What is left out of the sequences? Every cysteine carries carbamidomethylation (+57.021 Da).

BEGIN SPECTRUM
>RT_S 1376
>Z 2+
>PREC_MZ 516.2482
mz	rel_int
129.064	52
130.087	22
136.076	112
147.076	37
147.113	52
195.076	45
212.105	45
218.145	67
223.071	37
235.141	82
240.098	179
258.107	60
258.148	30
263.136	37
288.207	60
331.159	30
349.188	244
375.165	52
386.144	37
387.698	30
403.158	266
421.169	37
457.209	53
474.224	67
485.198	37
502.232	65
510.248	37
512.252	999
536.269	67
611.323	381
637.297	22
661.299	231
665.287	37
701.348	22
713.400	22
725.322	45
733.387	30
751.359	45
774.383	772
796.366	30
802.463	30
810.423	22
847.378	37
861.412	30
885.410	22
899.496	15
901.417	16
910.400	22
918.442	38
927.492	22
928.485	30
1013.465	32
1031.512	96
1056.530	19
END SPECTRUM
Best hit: EQYVYMAK (confidence 99%)
Calculated mass: 1030.4794 Da; Error: +2.4 ppm; Intensity explained: 68%; Backbone bonds with an ion: 5 of 7; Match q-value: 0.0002; Order not fixed by the main ion series: E1-Q2, M6-A7
Identified fragments:
| m/z | ion |
|---|---|
| 512.252 | y4 |
| 774.383 | y6 |
| 611.323 | y5 |
| 403.158 | b3-H2O |
| 349.188 | y3 |
| 240.098 | b2-H2O |
| 136.076 | Imm-Y |
| 235.141 | internal YV-CO |
| 502.232 | b4-H2O |
| 258.107 | b2 |
| 147.113 | y1 |
| 263.136 | internal YV |
| 421.169 | b3 |
| 665.287 | b5-H2O |
| 387.698 | y6^2 |
| 130.087 | y1-NH3 |
| 885.410 | y7-NH3 |

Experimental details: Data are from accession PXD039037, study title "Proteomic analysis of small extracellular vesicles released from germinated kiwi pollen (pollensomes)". Species sampled: Actinidia chinensis. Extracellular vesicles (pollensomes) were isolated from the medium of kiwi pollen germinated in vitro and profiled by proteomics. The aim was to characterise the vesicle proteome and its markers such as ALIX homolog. Recorded for this sample: material: extracellular vesicles from pollen; treatment: germinated pollen; medium: germination medium (10% sucrose, boric acid, calcium nitrate). Enzyme used for proteolysis: trypsin. Instrument: TripleTOF 6600.